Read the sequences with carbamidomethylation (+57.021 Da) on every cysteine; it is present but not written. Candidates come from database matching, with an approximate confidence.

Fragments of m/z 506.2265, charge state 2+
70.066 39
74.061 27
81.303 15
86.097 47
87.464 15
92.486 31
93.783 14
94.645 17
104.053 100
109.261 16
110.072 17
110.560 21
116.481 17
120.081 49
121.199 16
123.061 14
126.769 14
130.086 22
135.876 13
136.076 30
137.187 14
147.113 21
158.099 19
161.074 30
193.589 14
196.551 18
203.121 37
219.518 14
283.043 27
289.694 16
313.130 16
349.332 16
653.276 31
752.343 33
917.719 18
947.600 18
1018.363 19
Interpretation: AGMVDDFEK 90%
Chemical formula: C43H66N10O16S; Matched intensity: 29%
Peak assignments:
Imm-M: 104.053
Imm-F: 120.081
y1-NH3: 130.086
y1: 147.113
y5: 653.276
y6: 752.343

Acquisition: organism=Sparus aurata. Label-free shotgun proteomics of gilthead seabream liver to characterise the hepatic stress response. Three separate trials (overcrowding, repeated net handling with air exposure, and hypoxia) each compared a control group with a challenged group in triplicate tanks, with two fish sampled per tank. The sample: material: liver; trial: net handling; time: 45 days. Protein digestion was performed with trypsin. What were the spectra measured on? Q Exactive.